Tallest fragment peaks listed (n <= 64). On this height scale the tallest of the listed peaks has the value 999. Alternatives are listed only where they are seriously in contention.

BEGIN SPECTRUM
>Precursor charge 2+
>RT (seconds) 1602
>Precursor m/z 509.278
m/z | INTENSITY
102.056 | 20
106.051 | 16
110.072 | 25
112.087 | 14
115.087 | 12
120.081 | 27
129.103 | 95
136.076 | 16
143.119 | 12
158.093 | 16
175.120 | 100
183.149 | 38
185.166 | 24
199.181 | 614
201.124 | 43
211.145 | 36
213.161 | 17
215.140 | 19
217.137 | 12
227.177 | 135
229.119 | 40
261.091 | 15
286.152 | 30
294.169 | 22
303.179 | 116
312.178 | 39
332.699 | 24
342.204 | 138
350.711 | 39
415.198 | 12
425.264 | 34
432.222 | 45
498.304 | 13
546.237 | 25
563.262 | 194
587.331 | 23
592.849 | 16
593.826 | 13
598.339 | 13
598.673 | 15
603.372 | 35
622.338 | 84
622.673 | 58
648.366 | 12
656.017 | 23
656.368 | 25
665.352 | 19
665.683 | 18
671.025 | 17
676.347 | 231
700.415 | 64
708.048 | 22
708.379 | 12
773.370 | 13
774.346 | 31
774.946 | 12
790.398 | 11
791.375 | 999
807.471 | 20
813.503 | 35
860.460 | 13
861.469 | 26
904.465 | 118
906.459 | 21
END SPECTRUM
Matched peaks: [(175.120, "y1 +R"), (303.179, "y2 +Q"), (432.222, "y3 +E"), (563.262, "y4 +M"), (676.347, "y5 +I"), (791.375, "y6 +D"), (904.465, "y7 +I"), (227.177, "b2 +LI"), (342.204, "b3 +D"), (158.093, "y1-17"), (286.152, "y2-17"), (415.198, "y3-17"), (546.237, "y4-17"), (773.370, "y6-18"), (774.346, "y6-17"), (199.181, "a2"), (201.124, "internal ID-28"), (229.119, "internal ID"), (261.091, "internal ME"), (102.056, "E immonium"), (112.087, "R-17 immonium")]
Top hit: LIDIMEQR - secure, 99%
Modified residues: none | Calculated monoisotopic mass: 1016.5325 Da | Cleavages seen: 7 of 7

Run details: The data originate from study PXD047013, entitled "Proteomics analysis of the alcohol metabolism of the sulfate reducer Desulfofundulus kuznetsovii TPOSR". Taxon: Desulfofundulus sp. TPOSR. Experimental condition: strain: TPOSR (DSM 110707); genome: GCF_011393055.1; material: cells; treatment: lactate (20 mM) as electron donor; time: mid-exponential phase. For digestion, trypsin was used. The measurements used Orbitrap Exploris 480 as the mass spectrometer and HCD for fragmentation.